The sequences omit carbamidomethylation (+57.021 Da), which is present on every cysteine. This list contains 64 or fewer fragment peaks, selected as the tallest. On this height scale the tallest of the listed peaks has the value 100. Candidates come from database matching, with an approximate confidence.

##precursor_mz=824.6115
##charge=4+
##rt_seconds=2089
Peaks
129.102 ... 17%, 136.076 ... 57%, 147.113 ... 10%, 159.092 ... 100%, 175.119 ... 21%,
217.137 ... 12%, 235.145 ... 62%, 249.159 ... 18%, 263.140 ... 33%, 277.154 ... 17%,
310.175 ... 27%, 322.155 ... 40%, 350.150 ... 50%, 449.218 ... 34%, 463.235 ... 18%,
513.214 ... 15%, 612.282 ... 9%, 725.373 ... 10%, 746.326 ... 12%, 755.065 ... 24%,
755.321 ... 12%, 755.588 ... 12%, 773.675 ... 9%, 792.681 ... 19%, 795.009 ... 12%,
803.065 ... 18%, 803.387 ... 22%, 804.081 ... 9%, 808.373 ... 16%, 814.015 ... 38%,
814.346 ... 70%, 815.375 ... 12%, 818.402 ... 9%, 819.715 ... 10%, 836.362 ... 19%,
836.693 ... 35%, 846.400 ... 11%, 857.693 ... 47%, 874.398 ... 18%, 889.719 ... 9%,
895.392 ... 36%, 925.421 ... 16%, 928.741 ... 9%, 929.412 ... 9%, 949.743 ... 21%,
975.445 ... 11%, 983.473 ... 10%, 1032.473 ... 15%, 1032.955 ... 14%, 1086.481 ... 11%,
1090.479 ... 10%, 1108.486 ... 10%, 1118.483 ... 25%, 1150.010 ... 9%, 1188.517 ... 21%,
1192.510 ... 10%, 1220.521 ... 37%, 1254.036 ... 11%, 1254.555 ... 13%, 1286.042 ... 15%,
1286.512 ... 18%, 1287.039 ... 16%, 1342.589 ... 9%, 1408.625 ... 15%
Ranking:
#1 VYWYLMGM[Oxidation]GDDVSM[Oxidation]HTAHWHGHNVEYK, 85%
#2 VYWYLM[Oxidation]GMGDDVSM[Oxidation]HTAHWHGHNVEYK, 10%
Positional isomers that this scan does not fully resolve.
Mods: oxidation on M8 and oxidation on M14
Chemical formula: C148H203N39O42S3
Precursor neutral mass: 3294.417 Da
Stretches of unproven order: V1-Y2, G9-D10, D11-V12, S13-M14, H15-W19, H22-E25
Assigned peaks, taking the likeliest candidate:
* 129.102 = y1-H2O+
* 136.076 = Imm-Y
* 147.113 = y1+
* 159.092 = Imm-W
* 235.145 = a2+
* 249.159 = int. YL-CO
* 263.140 = b2+
* 277.154 = int. YL
* 310.175 = y2+
* 322.155 = int. YW-CO
* 350.150 = int. YW
* 449.218 = b3+
* 463.235 = int. WYL
* 513.214 = int. YWY
* 612.282 = b4+
* 725.373 = b5+
* 795.009 = y20+++
* 808.373 = y13++
* 814.015 = y21+++
* 814.346 = y21+++ isotope
* 836.362 = b21+++
* 836.693 = b21+++ isotope
* 846.400 = y7+
* 857.693 = y22+++
* 895.392 = y23+++
* 925.421 = y15++
* 949.743 = y24+++
* 983.473 = y8+
* 1032.473 = y17++
* 1118.483 = y19++
* 1188.517 = y21-CH4SO++
* 1220.521 = y21++
* 1254.036 = b21++
* 1286.042 = y22++
* 1342.589 = y23++

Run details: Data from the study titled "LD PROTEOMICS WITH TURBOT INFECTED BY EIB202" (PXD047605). The sample material stems from Scophthalmus maximus. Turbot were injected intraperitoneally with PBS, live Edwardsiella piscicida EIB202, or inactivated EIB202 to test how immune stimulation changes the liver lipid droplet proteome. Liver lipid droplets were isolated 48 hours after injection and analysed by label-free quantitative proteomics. Recorded for this sample: material: liver lipid droplets; time: 48 hours post-injection; treatment: PBS injection (control). Digest: trypsin. The instrument was Q Exactive HF, and the fragmentation method was HCD.